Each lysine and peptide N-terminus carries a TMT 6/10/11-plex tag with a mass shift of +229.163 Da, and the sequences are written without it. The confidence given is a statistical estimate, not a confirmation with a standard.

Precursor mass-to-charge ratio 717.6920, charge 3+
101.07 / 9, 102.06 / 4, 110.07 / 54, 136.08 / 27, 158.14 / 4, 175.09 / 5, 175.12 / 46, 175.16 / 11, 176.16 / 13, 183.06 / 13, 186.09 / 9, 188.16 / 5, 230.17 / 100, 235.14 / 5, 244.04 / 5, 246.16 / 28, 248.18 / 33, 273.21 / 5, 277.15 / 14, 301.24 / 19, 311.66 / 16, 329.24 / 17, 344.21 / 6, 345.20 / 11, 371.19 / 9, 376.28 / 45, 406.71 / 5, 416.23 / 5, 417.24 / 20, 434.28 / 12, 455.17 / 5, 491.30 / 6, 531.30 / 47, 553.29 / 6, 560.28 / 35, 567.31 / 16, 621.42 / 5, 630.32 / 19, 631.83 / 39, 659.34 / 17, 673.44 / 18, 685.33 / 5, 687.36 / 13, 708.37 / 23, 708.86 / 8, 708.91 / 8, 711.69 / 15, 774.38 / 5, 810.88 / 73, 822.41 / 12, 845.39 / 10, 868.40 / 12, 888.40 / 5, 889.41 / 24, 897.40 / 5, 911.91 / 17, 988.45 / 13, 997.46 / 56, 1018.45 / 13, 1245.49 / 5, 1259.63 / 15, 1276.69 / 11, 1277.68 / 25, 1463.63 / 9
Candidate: VSN(+0.98)GGEDEVSNGREDK 0.99
Modifications: deamidation on N3; Monoisotopic mass: 2150.0493 Da; Backbone bonds with an ion: 9 of 15; Order not fixed by the main ion series: G4-E6, V9-N11, G12-E14
Marked peaks:
m/z 102.06: immonium E
m/z 230.17: intact tag
m/z 246.16: y(2)++
m/z 301.24: a(1)
m/z 329.24: b(1)
m/z 376.28: y(1)
m/z 417.24: y(5)++
m/z 491.30: y(2)
m/z 531.30: b(3)
m/z 567.31: y(8)++
m/z 631.83: y(9)++
m/z 711.69: parent-H2O+++
m/z 774.38: b(6)
m/z 810.88: y(13)++
m/z 868.40: y(14)++
m/z 888.40: b(15)++
m/z 889.41: b(7)
m/z 911.91: y(15)++
m/z 1018.45: b(8)

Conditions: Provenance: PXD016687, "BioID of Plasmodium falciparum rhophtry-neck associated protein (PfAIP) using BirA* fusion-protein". Organism: Plasmodium falciparum. The study characterises the rhoptry protein ARO and its interacting protein AIP in Plasmodium falciparum and their role in red blood cell invasion. Proximity biotinylation (DiQ-BioID) was used: parasites expressing PfAIP-2xFKBP-GFP and a mCherry-FRB-BirA* ligase were split into rapalog-treated and untreated cultures, biotinylated proteins were enriched and compared by TMT labelling. The sample: material: schizont-infected erythrocytes; genotype: PfAIP-2xFKBP-GFP with mCherry-FRB-BirA* ligase; extract: streptavidin enrichment of biotinylated proteins; method: TMT labelling, nanoLC-MS/MS Q Exactive Plus, positive DDA; mixed samples: rapalog-treated and untreated. Enzyme: trypsin.